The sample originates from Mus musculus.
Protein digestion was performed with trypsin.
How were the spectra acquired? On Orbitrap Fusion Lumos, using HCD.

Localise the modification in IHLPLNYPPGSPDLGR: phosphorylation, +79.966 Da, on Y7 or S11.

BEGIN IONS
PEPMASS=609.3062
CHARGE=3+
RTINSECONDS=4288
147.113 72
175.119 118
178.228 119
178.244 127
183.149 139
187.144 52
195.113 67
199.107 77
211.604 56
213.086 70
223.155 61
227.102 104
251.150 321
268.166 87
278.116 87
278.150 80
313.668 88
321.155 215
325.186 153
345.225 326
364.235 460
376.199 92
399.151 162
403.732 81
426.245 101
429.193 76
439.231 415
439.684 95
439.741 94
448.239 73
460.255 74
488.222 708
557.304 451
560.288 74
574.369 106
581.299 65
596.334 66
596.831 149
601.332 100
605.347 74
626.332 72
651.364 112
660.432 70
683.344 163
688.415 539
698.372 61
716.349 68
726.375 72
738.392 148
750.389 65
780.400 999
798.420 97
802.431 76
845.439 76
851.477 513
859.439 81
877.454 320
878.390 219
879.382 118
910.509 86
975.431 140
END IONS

The site is S11, and the peptide is written IHLPLNYPPGS(ph)PDLGR. For y9^2 at 488.222, b7 at 851.477 and y9 at 975.431, S11 gives a match and placement on Y7 gives none.

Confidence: 99%
Fragment matches: y1 = 175.119; PP internal = 195.113; PD internal = 213.086; a2 = 223.155; b2 = 251.150; NY internal = 278.116; y6-98^2 = 313.668; PLN internal = 325.186; y3 = 345.225; b3 = 364.235; b7^2 = 426.245; y9-98^2 = 439.231; y4 = 460.255; y9^2 = 488.222; y5 = 557.304; b5 = 574.369; y6-98 = 626.332; y7-98 = 683.344; b6 = 688.415; y8-98 = 780.400; b7 = 851.477; y9-98 = 877.454; y9 = 975.431